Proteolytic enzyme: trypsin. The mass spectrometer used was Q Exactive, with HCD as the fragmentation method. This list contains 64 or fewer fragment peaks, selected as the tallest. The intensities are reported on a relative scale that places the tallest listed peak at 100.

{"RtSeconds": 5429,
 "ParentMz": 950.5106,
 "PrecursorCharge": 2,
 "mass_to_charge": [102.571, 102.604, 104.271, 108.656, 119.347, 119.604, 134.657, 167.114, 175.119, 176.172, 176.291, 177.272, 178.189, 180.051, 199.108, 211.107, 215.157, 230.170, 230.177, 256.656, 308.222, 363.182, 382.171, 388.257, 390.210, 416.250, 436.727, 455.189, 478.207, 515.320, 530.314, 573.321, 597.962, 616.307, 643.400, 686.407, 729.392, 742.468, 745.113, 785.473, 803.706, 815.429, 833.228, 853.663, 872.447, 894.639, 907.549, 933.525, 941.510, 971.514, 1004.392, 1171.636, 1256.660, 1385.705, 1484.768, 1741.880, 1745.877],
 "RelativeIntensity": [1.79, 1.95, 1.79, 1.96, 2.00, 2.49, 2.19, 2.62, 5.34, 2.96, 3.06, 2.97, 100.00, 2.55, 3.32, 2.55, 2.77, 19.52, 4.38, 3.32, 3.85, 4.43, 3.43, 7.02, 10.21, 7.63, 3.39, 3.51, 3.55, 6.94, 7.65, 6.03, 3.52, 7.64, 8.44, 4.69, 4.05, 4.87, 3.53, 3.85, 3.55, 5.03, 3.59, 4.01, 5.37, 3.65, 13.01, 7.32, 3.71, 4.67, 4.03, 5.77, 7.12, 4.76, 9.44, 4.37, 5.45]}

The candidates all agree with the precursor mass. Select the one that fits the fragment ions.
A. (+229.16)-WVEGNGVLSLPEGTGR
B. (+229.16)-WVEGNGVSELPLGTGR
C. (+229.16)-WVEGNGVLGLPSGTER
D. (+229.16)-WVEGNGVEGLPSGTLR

A. Matched b and y ions by option: 13 for A, 10 for B, 9 for C and 9 for D.

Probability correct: 99%
What each peak is:
175.119: y1
390.210: y4
616.307: y6
729.392: y7
1256.660: y13
1385.705: y14
1484.768: y15
416.250: b1
515.320: b2
815.429: b5
872.447: b6
971.514: b7
1171.636: b9
388.257: a1
941.510: p-18^2
230.170: tag ion